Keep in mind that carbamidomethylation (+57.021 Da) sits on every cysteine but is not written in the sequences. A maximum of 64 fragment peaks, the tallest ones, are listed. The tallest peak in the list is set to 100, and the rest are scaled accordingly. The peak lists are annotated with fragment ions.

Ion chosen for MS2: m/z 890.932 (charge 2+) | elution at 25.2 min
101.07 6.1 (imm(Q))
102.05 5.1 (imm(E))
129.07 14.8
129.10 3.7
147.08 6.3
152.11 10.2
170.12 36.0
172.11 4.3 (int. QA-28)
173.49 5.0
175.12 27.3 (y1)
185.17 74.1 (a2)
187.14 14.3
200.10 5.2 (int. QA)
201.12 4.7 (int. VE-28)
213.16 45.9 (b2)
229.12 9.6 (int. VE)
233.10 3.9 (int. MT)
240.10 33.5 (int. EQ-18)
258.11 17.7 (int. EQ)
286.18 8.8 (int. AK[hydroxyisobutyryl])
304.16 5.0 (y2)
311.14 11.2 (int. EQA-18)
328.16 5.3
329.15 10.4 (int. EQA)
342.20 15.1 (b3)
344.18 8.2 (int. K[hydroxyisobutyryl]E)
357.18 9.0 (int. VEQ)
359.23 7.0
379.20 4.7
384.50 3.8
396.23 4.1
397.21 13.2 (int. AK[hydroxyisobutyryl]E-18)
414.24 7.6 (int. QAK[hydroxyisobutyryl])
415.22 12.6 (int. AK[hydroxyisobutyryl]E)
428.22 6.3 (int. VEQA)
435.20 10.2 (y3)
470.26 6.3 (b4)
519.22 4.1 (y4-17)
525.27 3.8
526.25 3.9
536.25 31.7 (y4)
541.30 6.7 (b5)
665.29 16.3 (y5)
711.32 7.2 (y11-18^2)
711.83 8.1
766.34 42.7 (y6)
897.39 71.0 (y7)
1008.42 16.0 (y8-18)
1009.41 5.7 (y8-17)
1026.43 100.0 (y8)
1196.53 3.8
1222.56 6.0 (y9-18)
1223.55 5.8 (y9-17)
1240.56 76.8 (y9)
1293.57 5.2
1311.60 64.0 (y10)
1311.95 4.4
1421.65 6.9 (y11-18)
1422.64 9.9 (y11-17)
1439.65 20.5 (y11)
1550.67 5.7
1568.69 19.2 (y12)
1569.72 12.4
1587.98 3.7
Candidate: IVEQAK[hydroxyisobutyryl]EMTETMER (prob. 90%)
Elemental formula: C73H125N19O28S2
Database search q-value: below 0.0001
Neutral mass: 1779.849 Da
Order taken from the database: I1-V2

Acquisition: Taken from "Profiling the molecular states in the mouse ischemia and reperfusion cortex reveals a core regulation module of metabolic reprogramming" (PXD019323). Derived from Mus musculus. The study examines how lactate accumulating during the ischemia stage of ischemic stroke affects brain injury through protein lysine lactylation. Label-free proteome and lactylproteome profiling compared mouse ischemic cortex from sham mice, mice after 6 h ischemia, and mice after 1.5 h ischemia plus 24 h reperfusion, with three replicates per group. Digestion was done with trypsin. Fragmentation: HCD; instrument: Q Exactive Plus.